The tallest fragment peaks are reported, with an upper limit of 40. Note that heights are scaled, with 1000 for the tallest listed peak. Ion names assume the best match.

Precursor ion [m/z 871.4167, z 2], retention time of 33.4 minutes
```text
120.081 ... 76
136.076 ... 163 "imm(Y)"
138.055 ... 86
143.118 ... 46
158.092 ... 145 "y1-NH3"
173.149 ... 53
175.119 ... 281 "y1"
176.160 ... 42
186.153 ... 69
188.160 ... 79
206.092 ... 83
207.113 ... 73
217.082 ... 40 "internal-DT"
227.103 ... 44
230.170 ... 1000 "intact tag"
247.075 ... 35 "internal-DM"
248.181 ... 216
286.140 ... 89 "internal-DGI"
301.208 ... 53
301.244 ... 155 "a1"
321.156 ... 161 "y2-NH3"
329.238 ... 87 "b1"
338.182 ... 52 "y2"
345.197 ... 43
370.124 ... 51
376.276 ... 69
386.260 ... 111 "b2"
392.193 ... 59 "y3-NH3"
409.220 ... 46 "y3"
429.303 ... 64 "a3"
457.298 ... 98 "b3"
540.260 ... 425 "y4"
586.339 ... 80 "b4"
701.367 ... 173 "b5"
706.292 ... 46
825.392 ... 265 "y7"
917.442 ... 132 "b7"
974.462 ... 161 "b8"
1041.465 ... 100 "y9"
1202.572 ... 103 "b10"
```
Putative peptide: (+229.16)-VGAEDTDGIDMAYR
How sure: 0.99
Lower-ranked matches: none in contention
PTMs: a TMT 6/10/11-plex tag on the N-terminus; Molecular formula: C70[13C]4H117N18[15N]O27S; Precursor error: -0.2 ppm; Bonds covered: 11 of 13; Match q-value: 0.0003; Protein match: Alanine--tRNA ligase, cytoplasmic (Aars1, P50475); Observed mass: 1740.819 Da; Order not fixed by the main ion series: T6-D7, I9-D10

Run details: This one is from Rattus norvegicus. The sample: material: whole brain. Proteolysis was carried out with trypsin. The peptide ions were fragmented by HCD; the mass spectrometer was Orbitrap Fusion.